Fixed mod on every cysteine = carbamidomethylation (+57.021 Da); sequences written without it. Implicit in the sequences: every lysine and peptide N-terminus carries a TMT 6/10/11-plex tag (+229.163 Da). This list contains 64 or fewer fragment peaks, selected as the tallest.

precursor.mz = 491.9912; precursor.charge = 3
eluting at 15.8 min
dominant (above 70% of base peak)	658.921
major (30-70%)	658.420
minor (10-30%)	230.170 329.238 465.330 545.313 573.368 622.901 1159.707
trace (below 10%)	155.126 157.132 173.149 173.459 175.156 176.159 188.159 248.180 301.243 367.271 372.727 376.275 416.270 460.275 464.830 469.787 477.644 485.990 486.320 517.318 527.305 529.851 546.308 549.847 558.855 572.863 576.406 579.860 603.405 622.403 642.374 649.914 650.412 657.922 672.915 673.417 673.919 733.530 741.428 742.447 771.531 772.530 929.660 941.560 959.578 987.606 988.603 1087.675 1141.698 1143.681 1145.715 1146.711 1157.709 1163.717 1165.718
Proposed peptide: VSEPVKK - near certain
Mods: only the fixed ones
Molecular formula: C59[13C]12H123N12[15N]3O17
Theoretical neutral mass: 1472.9535 Da
Intensity explained: 36%
Bond coverage: 5 of 6
Neutral mass: 1472.952 Da
Peak identities: y1 +K = 376.28, y2 +K = 733.53, y2^2+ = 367.27, y4 +PV = 929.66, y4^2+ = 465.33, y5^2+ +E = 529.85, y6 +S = 1145.72, y6^2+ = 573.37, b1 +V = 329.24, b2 +S = 416.27, b3 +E = 545.31, b5 +PV = 741.43, b6^2+ +K = 549.85, b3-H2O = 527.31, a1 = 301.24, a3 = 517.32, prec-H2O^3+ = 485.99, prec-NH3^3+ = 486.32, tag ion = 230.17, y6 iso1 = 1146.71

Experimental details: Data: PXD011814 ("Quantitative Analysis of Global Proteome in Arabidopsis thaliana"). Species sampled: Arabidopsis thaliana. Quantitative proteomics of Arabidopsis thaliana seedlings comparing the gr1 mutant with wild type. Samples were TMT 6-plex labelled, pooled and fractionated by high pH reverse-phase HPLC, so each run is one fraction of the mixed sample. Conditions of this sample: material: seedling. Proteins were subjected to digestion with trypsin. These are HCD spectra acquired on Q Exactive.